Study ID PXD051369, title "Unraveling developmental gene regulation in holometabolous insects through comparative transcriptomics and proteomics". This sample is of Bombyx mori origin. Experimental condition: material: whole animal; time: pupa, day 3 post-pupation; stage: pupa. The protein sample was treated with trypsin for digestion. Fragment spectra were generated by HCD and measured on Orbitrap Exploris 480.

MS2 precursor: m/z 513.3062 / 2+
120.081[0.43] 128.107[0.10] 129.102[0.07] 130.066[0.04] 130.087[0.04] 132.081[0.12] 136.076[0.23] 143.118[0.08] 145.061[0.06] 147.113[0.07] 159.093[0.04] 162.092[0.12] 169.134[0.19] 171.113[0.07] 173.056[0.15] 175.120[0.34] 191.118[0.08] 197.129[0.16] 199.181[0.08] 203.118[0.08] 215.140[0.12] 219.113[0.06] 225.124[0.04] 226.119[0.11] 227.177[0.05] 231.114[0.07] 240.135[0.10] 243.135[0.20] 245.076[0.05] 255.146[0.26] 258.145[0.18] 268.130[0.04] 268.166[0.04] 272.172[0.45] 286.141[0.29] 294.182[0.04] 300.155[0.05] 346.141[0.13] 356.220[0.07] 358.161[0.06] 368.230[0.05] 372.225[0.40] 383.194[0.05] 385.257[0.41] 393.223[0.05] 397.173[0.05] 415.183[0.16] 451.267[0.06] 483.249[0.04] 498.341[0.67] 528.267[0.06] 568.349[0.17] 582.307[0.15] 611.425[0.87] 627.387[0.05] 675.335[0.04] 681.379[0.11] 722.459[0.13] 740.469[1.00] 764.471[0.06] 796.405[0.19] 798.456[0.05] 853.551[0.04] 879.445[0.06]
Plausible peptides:
1. N[+0.9840]GLELLLPR (99%)
Modifications: deamidation on N1
Elemental formula: C46H80N12O14
Precursor error: +6.0 ppm
Backbone bonds with an ion: 7 of 8
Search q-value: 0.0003
Protein's organism: Bombyx mori
Measured neutral mass: 1024.598 Da
Order not fixed by the main ion series: N1-G2
Peak labels: 143.118 -> internal GL-CO; 145.061 -> a2; 171.113 -> internal GL; 173.056 -> b2; 175.120 -> y1; 199.181 -> internal LL-CO; 215.140 -> internal LE-CO; 225.124 -> internal LE-H2O; 227.177 -> internal LL; 243.135 -> internal LE; 255.146 -> y2-NH3; 258.145 -> a3; 268.130 -> b3-H2O; 272.172 -> y2; 286.141 -> b3; 300.155 -> internal GLE; 356.220 -> internal LEL; 368.230 -> y3-NH3; 385.257 -> y3; 397.173 -> b4-H2O; 415.183 -> b4; 498.341 -> y4; 528.267 -> b5; 611.425 -> y5; 722.459 -> y6-H2O; 740.469 -> y6; 853.551 -> y7